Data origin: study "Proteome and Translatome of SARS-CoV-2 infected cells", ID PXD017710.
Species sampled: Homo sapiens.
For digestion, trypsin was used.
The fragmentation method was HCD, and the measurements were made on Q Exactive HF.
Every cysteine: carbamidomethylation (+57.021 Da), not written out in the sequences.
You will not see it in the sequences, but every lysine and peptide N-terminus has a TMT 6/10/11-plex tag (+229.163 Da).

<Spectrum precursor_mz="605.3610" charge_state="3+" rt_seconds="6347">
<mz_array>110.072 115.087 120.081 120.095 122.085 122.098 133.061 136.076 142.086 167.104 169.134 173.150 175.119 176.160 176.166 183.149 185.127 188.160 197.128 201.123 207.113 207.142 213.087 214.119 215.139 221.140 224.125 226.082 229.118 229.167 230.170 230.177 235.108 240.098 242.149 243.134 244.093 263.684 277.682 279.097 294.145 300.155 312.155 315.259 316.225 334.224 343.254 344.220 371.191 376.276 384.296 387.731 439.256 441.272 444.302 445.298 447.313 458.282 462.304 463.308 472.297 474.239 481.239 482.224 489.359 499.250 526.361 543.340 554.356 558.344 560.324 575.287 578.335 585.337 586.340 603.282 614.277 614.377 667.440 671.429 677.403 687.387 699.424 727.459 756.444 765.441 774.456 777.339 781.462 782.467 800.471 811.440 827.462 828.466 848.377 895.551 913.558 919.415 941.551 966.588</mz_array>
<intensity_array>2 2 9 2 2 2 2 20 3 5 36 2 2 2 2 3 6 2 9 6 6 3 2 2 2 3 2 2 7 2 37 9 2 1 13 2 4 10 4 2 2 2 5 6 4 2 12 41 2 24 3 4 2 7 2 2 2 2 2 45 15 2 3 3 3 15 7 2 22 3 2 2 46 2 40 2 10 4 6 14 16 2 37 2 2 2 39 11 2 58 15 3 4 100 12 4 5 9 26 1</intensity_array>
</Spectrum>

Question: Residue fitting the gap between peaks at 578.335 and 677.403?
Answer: Between the peaks lies a gap of 99.068, matching valine (V), for which the residue mass is 99.068.

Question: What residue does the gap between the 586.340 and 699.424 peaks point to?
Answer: A gap of 113.084 fits leucine or isoleucine (L/I), residue mass 113.084.

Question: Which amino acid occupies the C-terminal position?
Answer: Lysine (K)

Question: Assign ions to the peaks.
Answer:
376.276: y1+ +K
463.308: y2+ +S
578.335: y3+ +D
677.403: y4+ +V
774.456: y5+ +P
387.731: y5++
343.254: b1+ +I
472.297: b2+ +E
586.340: b3+ +N
699.424: b4+ +L
828.466: b5+ +E
941.551: b6+ +L
445.298: y2-H2O+
560.324: y3-H2O+
756.444: y5-H2O+
811.440: b5-NH3+
315.259: a1+
444.302: a2+
558.344: a3+
671.429: a4+
800.471: a5+
913.558: a6+
169.134: internal VP-CO
197.128: internal VP
215.139: internal LE-CO
226.082: internal EN-H2O
243.134: internal LE
244.093: internal EN
312.155: internal PVD
439.256: internal ELVP
230.170: whole tag

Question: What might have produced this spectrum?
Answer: IENLELVPVDSK
Estimated probability: 99%

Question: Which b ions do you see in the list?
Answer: b1, b2, b3, b4, b5 and b6.

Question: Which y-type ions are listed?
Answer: y1, y2, y3, y4 and y5.